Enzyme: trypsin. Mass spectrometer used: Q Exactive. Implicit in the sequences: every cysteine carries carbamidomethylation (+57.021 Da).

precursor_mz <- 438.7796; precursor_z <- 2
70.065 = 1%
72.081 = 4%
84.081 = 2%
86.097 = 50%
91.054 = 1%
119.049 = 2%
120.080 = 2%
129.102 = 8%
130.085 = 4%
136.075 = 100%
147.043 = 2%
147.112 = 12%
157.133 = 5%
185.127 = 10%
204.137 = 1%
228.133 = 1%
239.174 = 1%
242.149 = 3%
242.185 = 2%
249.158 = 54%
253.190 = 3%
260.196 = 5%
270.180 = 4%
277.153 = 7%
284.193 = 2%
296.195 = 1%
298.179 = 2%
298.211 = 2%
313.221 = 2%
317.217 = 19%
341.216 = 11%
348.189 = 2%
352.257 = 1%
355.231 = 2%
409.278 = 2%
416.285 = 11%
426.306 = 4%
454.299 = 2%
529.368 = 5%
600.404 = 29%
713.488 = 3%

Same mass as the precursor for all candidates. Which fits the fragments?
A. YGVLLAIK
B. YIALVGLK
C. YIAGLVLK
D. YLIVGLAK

It's B: YIALVGLK.

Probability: 0.99
Labelled peaks: 136.075 [imm Y] | 249.158 [a2] | 86.097 [imm L/I] | 600.404 [y6] | 317.217 [y3] | 147.112 [y1] | 416.285 [y4] | 341.216 [int(ALVG)] | 185.127 [int(IA)] | 129.102 [y1-H2O] | 277.153 [b2] | 529.368 [y5] | 260.196 [y2] | 157.133 [int(IA-CO)] | 72.081 [imm V] | 270.180 [int(LVG)] | 130.085 [y1-NH3] | 713.488 [y7] | 84.081 [imm K-NH3] | 298.211 [int(IAL)] | 284.193 [int(ALV)] | 242.185 [y2-H2O] | 348.189 [b3]